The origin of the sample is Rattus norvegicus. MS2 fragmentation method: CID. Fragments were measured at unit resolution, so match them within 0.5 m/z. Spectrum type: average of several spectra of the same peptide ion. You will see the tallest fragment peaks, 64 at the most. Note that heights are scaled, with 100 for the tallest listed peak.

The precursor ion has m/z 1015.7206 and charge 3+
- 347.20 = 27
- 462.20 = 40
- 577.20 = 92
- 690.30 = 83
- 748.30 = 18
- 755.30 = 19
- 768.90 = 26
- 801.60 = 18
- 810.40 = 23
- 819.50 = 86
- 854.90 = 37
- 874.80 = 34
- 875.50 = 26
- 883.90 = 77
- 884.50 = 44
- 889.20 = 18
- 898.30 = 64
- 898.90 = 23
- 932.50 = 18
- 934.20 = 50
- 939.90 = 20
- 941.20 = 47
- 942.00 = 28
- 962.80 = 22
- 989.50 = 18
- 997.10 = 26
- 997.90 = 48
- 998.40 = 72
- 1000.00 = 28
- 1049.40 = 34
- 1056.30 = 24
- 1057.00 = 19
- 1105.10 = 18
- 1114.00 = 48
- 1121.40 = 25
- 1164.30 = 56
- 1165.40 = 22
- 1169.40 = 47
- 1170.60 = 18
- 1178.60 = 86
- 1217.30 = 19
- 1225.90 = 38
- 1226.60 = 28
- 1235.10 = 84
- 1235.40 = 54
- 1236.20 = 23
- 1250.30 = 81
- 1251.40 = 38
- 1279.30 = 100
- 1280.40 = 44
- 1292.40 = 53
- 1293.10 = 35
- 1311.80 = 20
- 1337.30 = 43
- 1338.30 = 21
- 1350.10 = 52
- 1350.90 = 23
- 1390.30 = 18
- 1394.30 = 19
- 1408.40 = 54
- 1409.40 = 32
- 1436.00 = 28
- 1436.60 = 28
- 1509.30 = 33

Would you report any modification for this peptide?
No.

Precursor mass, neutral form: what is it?
Result 3044.140 Da; calc: (m/z − 1.00728) × 3.

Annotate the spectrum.
347.20: y3+
462.20: y4+
577.20: y5+
690.30: y6+
934.20: y8+
1049.40: y9+
1164.30: y10+
1279.30: y11+
1408.40: y12+
768.90: y13++
854.90: y15++
898.30: y16++
962.80: y17++
1311.80: y23++
939.90: y25+++
748.30: b7+
1121.40: b10+
1250.30: b11+
1337.30: b12+
1394.30: b13+
1509.30: b14+
755.30: b14++
819.50: b15++
883.90: b16++
941.20: b17++
1056.30: b19++
1114.00: b20++
1178.60: b21++
1235.10: b22++
1292.40: b23++
1350.10: b24++
1436.00: b26++
1390.30: y12-H2O+
889.20: y16-H2O++
810.40: b15-H2O++
932.50: b17-H2O++
1165.40: y10+ isotope
1251.40: b11+ isotope
1280.40: y11+ isotope
1338.30: b12+ isotope
1409.40: y12+ isotope

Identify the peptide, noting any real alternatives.
DLGHPVEEEDESGDQEDDDDELDDGDR
Posterior probability: 99%

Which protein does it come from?
General vesicular transport factor p115 (Uso1, P41542), residues 929 to 955.

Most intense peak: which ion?
The peak at m/z 1279.30 comes from y11+, that is, the last 11 residues (DDDDELDDGDR), charge 1+.

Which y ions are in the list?
y3, y4, y5, y6, y8, y9, y10, y11, y12, y13, y15, y16, y17, y23 and y25.

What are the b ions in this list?
b7, b10, b11, b12, b13, b14, b15, b16, b17, b19, b20, b21, b22, b23, b24 and b26.